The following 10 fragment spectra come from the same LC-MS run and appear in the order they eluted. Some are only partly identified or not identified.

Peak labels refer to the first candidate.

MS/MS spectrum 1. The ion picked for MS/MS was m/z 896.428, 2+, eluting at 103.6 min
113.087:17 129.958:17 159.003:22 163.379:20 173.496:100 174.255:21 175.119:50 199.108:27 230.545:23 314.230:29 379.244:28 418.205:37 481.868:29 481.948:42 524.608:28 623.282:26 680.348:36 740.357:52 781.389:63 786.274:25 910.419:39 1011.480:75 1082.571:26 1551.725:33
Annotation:
y1	175.119
y3	418.205
y5	680.348
y7	910.419
y13++	740.357
b2	199.108
b8	781.389
b10	1011.480
Likeliest peptide: (fo)-VANPSGNLTETYVQDR (probable, 85%); or none of these (unlikely, 15%)
Explained intensity: 44%
Cleavages seen: 8 of 15
Protein's organism: Homo sapiens
Neutral mass: 1790.841 Da
Order not fixed by the main ion series: V1-A2, P4-L8, Y12-V13, Q14-D15

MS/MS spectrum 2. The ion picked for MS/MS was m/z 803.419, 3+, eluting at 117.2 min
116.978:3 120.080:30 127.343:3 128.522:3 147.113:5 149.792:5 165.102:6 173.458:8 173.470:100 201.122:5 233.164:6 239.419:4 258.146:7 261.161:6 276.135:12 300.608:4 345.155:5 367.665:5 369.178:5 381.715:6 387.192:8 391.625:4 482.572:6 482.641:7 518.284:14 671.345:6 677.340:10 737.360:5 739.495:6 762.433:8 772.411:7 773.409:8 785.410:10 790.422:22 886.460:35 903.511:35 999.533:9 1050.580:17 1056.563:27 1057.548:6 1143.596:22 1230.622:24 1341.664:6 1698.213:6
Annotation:
y1	147.113
y4	518.284
y7	785.410
y8	886.460
y9	999.533
y10	1056.563
y11	1143.596
y12	1230.622
b7	677.340
b8	790.422
b9	903.511
b10	1050.580
y2-H2O	258.146
y3-H2O	387.192
y13-NH3	1341.664
b8-H2O	772.411
a8	762.433
int(SI)	201.122
int(LF-CO)	233.164
int(LF)	261.161
int(FQ)	276.135
int(GLTN(-nh3))	369.178
immonium F	120.080
Likeliest peptide: GPHLANSILFQSSGLTN(-nh3)GIIEEK (likely, 70%); or none of these (unlikely, 30%)
Neutral mass: 2407.235 Da

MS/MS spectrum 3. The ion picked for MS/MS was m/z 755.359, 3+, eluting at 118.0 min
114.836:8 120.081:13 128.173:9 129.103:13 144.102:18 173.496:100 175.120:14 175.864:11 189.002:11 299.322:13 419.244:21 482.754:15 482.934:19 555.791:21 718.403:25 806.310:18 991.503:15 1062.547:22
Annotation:
y1	175.120
y3	419.244
y5	718.403
y8	991.503
y9	1062.547
b7	806.310
immonium F	120.081
Likeliest peptide: ISYHGSC(cm)PQGLADSAWIPFR at M+1 (probable, 90%)
Explained intensity: 35%
Cleavages seen: 6 of 19
Protein's organism: Homo sapiens
Neutral mass: 2263.055 Da (M+1 peak)
Order not fixed by the main ion series: I1-C7, P8-L11, D13-A15, W16-I17, P18-F19

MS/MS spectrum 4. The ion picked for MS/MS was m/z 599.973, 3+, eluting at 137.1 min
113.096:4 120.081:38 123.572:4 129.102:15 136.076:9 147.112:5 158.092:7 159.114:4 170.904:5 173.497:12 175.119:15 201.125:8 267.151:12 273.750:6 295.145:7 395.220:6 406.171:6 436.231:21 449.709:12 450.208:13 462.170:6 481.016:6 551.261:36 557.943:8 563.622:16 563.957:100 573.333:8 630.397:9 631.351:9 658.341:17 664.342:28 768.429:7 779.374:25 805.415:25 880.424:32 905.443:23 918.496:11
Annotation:
y1	175.119
y3	436.231
y4	551.261
y5	664.342
y6	779.374
y7	880.424
b6	658.341
b7	805.415
b8	918.496
y1-NH3	158.092
immonium F	120.081
Likeliest peptide: KVSVEDFLTDLN(deam)NFR (confident, 98%)
Explained intensity: 44%
Cleavages seen: 8 of 14
Protein's organism: Homo sapiens
Neutral mass: 1796.897 Da
Order not fixed by the main ion series: K1-D6, N13-F14

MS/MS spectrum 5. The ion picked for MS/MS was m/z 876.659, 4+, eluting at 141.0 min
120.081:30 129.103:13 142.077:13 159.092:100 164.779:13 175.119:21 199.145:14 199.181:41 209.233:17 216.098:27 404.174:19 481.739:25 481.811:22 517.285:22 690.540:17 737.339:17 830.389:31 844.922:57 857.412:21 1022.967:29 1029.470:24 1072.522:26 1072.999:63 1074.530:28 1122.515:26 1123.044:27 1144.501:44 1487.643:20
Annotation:
y1	175.119
y6	857.412
y8	1029.470
y9	1144.501
y12++	737.339
y14++	830.389
y18++	1072.999
y19++	1122.515
b9	1074.530
a2	199.181
int(VV)	199.145
int(TN)	216.098
immonium F	120.081
immonium W	159.092
Likeliest peptide: LITETNC(cm)QLWVVEEQSVSQ(deam)IDGDFEDYKR (likely, 80%); or none of these (unlikely, 20%)
Neutral mass: 3502.607 Da

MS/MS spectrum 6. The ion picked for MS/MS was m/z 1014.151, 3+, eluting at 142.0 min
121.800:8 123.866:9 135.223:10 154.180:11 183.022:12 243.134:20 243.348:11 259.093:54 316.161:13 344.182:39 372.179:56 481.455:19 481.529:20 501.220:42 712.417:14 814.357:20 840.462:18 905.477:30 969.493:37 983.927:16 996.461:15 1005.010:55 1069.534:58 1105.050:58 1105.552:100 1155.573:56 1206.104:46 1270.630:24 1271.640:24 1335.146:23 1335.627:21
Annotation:
y14++	840.462
y16++	969.493
y17++	1005.010
y18++	1069.534
y19++	1105.050
y20++	1155.573
y21++	1206.104
y22++	1270.630
y23++	1335.146
b2	259.093
b3	372.179
b4	501.220
b7-H2O	814.357
a3	344.182
int(EL)	243.134
y19++ M+1	1105.552
Likeliest peptide: (fo)-TELEETTAEAEEEIQALTAHRDEIQR (possible, 40%); or none of these (possible, 60%)
Neutral mass: 3039.431 Da

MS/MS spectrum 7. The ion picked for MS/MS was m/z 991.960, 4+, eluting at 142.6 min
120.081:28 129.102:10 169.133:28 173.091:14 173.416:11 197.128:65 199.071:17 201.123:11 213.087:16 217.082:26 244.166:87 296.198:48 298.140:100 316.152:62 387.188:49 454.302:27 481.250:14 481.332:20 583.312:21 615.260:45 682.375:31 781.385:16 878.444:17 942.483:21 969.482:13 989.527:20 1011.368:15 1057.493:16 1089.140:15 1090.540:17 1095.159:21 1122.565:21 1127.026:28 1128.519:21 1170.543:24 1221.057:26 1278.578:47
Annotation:
y2	244.166
y4	454.302
y19++	1127.026
y20++	1170.543
y21++	1221.057
y22++	1278.578
y29+++	1095.159
b2	217.082
b3	316.152
b4	387.188
b6	583.312
b7	682.375
y1-H2O	129.102
y8-H2O	942.483
b2-H2O	199.071
b3-H2O	298.140
b10-H2O	989.527
int(PV-CO)	169.133
int(PV)	197.128
int(TV)	201.123
int(PD)	213.087
int(PVV)	296.198
int(PDLSSD)	615.260
immonium F	120.081
Likeliest peptide: DTVAPVVPDLSSDIDTSN(deam)FDDLEEDKGEEETFPIPK (likely, 65%); or none of these (unlikely, 35%)
Neutral mass: 3963.811 Da

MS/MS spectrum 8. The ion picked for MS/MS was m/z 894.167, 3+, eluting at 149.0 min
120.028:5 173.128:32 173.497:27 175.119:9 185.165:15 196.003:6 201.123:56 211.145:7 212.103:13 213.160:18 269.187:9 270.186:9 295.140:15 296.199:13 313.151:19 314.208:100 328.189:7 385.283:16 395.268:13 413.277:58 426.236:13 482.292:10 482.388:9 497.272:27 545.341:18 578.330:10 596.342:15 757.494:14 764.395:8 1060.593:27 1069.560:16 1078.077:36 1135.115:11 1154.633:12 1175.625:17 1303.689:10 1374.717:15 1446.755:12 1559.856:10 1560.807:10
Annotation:
y1	175.119
y4	545.341
y6	757.494
y9	1060.593
y10	1175.625
y11	1303.689
y12	1374.717
y20++	1078.077
b2	201.123
b3	314.208
b4	413.277
y20-NH3++	1069.560
b3-H2O	296.199
b4-H2O	395.268
a2	173.128
a4	385.283
int(LV-CO)	185.165
int(IP)	211.145
int(PN)	212.103
int(LV)	213.160
int(PNT-H2O)	295.140
int(PNT)	313.151
int(DLV)	328.189
int(IPNT)	426.236
int(PNTLA)	497.272
int(PNTLAV)	596.342
Likeliest peptide: SLLVIPNTLAVNAAQDSTDLVAK(cm)LR (possible, 40%); or none of these (possible, 60%)
Neutral mass: 2679.479 Da

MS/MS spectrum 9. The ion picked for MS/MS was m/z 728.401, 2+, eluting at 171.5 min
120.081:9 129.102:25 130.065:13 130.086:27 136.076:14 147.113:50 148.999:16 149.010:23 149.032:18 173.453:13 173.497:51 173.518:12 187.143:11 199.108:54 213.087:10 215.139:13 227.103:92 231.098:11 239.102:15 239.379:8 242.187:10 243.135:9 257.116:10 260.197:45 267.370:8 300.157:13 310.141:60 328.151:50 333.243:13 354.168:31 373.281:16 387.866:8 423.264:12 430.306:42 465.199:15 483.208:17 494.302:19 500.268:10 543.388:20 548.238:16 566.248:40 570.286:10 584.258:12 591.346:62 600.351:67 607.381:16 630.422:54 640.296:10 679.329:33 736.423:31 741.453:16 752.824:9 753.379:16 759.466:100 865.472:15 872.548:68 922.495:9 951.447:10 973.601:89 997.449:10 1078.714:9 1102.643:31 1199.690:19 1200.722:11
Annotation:
y1	147.113
y2	260.197
y3	373.281
y4	430.306
y5	543.388
y6	630.422
y7	759.466
y8	872.548
y9	973.601
y10	1102.643
y11	1199.690
y11++	600.351
b2	257.116
b3	354.168
b4	483.208
b5	584.258
y1-H2O	129.102
y1-NH3	130.086
y2-H2O	242.187
y7-H2O	741.453
y11-H2O++	591.346
b2-H2O	239.102
b4-H2O	465.199
b5-H2O	566.248
b6-H2O	679.329
int(TL-CO)	187.143
int(PE-CO)	199.108
int(DP)	213.087
int(TL)	215.139
int(PE)	227.103
int(ET)	231.098
int(LE)	243.135
int(PET-H2O)	310.141
int(PET)	328.151
Likeliest peptide: (fo)-LDPETLESLGLIK (probable, 90%)
Explained intensity: 74%
Cleavages seen: 11 of 12
Protein's organism: Homo sapiens
Neutral mass: 1454.787 Da
Order not fixed by the main ion series: L1-D2

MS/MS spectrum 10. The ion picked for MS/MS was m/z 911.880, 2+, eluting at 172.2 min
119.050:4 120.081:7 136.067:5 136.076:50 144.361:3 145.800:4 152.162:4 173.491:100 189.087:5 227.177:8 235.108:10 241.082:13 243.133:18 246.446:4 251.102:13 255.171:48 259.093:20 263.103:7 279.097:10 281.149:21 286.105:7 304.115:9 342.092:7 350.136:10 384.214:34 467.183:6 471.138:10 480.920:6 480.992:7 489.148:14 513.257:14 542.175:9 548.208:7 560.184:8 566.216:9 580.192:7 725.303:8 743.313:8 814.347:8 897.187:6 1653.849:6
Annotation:
y2	281.149
b2	255.171
b3	384.214
b4	513.257
b6	743.313
b7	814.347
b6-H2O	725.303
a2	227.177
int(STD-H2O)	286.105
int(STD)	304.115
int(DAY)	350.136
int(EEDD)	489.148
immonium F	120.081
immonium Y	136.076
Likeliest peptide: (fo)-IIEEDDAYDFSTDYV (possible, 40%); or none of these (possible, 60%)
Neutral mass: 1821.745 Da

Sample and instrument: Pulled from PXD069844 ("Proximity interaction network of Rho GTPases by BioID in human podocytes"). Sample species: Homo sapiens. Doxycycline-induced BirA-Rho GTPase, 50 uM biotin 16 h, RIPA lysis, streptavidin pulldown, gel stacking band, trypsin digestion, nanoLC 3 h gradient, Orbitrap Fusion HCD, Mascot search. Sample conditions: material: immortalized podocytes, streptavidin pulldown. Protease used: trypsin. Instrument for these spectra: Orbitrap Fusion.